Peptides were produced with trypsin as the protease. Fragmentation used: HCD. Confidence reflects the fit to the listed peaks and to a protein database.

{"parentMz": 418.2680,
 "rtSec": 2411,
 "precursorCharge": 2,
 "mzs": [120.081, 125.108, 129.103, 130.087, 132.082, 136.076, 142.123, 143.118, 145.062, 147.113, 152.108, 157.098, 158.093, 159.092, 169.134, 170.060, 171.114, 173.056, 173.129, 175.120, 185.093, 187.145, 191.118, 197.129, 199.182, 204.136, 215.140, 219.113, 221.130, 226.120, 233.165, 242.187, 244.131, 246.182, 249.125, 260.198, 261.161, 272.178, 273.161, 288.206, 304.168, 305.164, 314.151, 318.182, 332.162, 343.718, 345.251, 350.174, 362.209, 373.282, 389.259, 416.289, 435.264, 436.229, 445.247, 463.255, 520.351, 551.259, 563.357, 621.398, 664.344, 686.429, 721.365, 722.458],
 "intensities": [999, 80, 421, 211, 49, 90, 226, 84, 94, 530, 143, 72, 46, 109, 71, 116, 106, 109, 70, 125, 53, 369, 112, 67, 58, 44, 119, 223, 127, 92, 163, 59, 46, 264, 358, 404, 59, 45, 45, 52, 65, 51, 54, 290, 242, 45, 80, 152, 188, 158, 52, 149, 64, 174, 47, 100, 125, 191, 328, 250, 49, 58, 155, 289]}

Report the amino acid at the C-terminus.
It is lysine (K).

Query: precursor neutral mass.
With 1.00728 as the proton mass, (m/z − 1.00728) × 2 = 834.521 Da.

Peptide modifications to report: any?
The answer is no.

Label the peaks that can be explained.
147.113	y1
260.198	y2
373.282	y3
520.351	y4
621.398	y5
215.140	b2
463.255	b4
129.103	y1-H2O
130.087	y1-NH3
242.187	y2-H2O
197.129	b2-H2O
445.247	b4-H2O
187.145	a2
435.264	a4
332.162	internal TTF-H2O
350.174	internal TTF
362.209	internal TFI
120.081	imm. F

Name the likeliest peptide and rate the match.
1. LTTFILK, very strong, 99%

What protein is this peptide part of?
Translation initiation factor eIF5 (CFC21_087351, A0A9R1LAF1), residues 138 to 144; number of other genes with the same peptide: 5.